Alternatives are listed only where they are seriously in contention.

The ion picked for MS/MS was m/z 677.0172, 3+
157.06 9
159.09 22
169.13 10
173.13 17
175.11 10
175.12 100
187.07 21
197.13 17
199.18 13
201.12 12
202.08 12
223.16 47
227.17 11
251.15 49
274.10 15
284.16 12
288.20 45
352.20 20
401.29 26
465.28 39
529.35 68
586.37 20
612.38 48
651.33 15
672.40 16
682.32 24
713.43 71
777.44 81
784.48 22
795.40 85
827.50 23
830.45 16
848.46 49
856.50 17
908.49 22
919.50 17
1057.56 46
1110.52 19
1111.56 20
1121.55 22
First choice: SGGELTHLISDAATM(+15.99)QLIR
How sure: 99%
Precursor mass error: -0.6 ppm | Matched intensity: 82% | Bonds covered: 11 of 18 | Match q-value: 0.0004 | Protein match: EF-hand domain-containing protein (THAPSDRAFT_21640, B8BX37) | Location: 319-337 | Neutral mass: 2028.030 Da
Annotated peaks:
y1 +R: 175.12
y2 +I: 288.20
y3 +L: 401.29
y4 +Q: 529.35
y6 +TM(+15.99): 777.44
y7 +A: 848.46
y8 +A: 919.50
y10 +SD: 1121.55
b3 +SGG: 202.08
b7: 682.32
b8 +L: 795.40
b9 +I: 908.49
b11 +SD: 1110.52
y5-CH4SO: 612.38
y6-CH4SO: 713.43
y7-H2O: 830.45
y10-CH4SO: 1057.56
int. IS-CO: 173.13
int. GE: 187.07
int. LI-CO: 199.18
int. IS: 201.12
int. HL-CO: 223.16
int. LI: 227.17
int. HL: 251.15
int. SDA: 274.10
int. LTH: 352.20
int. LTHL: 465.28

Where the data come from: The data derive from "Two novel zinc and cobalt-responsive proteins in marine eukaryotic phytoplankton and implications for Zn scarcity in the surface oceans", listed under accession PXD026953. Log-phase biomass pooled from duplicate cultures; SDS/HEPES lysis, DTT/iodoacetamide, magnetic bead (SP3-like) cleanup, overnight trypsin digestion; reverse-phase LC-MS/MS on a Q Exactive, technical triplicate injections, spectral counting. Sample conditions: organism: Thalassiosira pseudonana; strain: CCMP1335; material: whole cells; treatment: cobalt added (no zinc); time: log phase; medium: EDTA-buffered trace metal seawater medium. Digestion was done with trypsin. Acquisition instrument: Q Exactive.